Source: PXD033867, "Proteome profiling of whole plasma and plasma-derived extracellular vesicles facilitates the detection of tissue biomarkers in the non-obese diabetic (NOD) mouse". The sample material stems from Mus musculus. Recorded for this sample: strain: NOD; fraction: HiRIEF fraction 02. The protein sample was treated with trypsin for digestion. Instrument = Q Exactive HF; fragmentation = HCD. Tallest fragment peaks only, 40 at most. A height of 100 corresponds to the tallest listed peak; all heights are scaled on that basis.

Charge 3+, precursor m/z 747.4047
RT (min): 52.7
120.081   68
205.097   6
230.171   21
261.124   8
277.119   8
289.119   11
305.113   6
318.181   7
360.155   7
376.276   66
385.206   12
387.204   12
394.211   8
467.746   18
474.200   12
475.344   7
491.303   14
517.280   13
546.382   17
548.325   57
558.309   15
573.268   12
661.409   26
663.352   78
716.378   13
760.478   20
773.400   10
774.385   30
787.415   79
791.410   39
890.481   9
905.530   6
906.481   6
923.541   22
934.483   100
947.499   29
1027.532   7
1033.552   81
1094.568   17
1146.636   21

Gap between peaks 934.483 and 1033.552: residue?
Measured gap 99.069 versus residue mass 99.068: a match to valine (V).

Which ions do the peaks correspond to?
934.483 (b7+); 1033.552 (b8+); 787.415 (b6+); 663.352 (y4+); 120.081 (imm. F); 376.276 (y1+); 548.325 (y3+); 791.410 (y5+); 774.385 (y5-NH3+); 947.499 (y7+); 230.171 (whole tag); 1146.636 (b9+); 1094.568 (y8+); 558.309 (b3+); 491.303 (y2+); 716.378 (b5+); 387.204 (y5-H2O++); 773.400 (y5-H2O+); 890.481 (y6+); 318.181 (internal AFV); 205.097 (internal FG)

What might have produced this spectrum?
[TMT6plex]-NVDGTAFVIFGVQDGDK[TMT6plex] (confidence 0.99)

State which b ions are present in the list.
b3, b5, b6, b7, b8 and b9.

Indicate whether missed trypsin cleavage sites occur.
Count: 0.